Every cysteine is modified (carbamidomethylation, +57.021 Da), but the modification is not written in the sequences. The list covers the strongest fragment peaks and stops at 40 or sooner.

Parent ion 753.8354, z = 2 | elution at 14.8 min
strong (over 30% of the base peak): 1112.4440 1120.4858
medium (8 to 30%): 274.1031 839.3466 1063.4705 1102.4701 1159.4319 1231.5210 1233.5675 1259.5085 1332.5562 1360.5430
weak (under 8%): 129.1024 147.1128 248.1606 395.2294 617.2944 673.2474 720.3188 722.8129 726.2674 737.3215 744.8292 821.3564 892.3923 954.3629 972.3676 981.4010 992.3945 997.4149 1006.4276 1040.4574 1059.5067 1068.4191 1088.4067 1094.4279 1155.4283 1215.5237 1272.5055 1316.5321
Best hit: TGDLGGNATTSDFTK with a sodium ion in place of a proton (+21.982 Da) (unlocalised), good
Ion assignments: {"y1": 147.1128, "y2": 248.1606, "y3": 395.2294, "y6": 720.3188, "y7": 821.3564, "y8": 892.3923, "y9": 1006.4276, "y10": 1063.4705, "y11": 1120.4858, "y12": 1233.5675, "y12++": 617.2944, "b3": 274.1031, "b12": 1112.4440, "b13": 1259.5085, "b14": 1360.5430, "y1-H2O": 129.1024, "y11-H2O": 1102.4701, "b12-H2O": 1094.4279, "a13": 1231.5210, "a14": 1332.5562, "precursor-H2O++": 744.8292}

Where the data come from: Sample organism: Polytomella sp. SAG 198.80. Sample details: strain: SAG 198.80; material: cells; medium: HBP medium with butyrate (1 gC/L); time: exponential growth phase. The digestion used trypsin. Note that the instrument was Q Exactive HF.